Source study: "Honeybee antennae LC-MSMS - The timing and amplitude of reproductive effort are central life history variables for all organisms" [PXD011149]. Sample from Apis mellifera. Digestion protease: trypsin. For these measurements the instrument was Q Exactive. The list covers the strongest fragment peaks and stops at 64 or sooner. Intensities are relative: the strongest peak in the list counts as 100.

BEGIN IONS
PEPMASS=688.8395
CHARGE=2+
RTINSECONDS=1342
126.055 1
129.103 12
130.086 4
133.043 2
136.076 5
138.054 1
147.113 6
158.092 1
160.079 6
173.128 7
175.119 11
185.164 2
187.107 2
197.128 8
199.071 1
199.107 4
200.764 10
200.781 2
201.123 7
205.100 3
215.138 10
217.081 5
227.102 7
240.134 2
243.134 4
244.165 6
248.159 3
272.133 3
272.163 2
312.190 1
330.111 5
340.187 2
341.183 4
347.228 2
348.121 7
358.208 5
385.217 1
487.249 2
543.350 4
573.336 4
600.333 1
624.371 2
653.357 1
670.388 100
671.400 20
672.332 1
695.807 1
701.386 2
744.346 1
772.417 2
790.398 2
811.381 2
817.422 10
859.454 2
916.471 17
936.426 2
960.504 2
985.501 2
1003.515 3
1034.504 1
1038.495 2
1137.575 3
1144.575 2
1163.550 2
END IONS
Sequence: MTDLGSATIENPK (confident, 99%)
Mods: none | Chemical formula: C57H97N15O22S | Calculated monoisotopic mass: 1375.6653 Da | Intensity explained: 23% | From protein: Glucose-induced degradation protein 8 homolog isoform X1 (409454, A0A7M7GVG1) | Location: 218-230 | Organism: Apis mellifera | Observed mass: 1375.664 Da | Order not fixed by the main ion series: M1-T2
Fragment matches: 916.47 -> y9, 129.10 -> y1-H2O, 348.12 -> b3, 244.17 -> y2, 147.11 -> y1, 330.11 -> b3-H2O, 358.21 -> y3, 130.09 -> y1-NH3, 341.18 -> y3-NH3, 205.10 -> a2, 1144.58 -> y11, 701.39 -> y6, 859.45 -> y8, 772.42 -> y7, 487.25 -> y4, 600.33 -> y5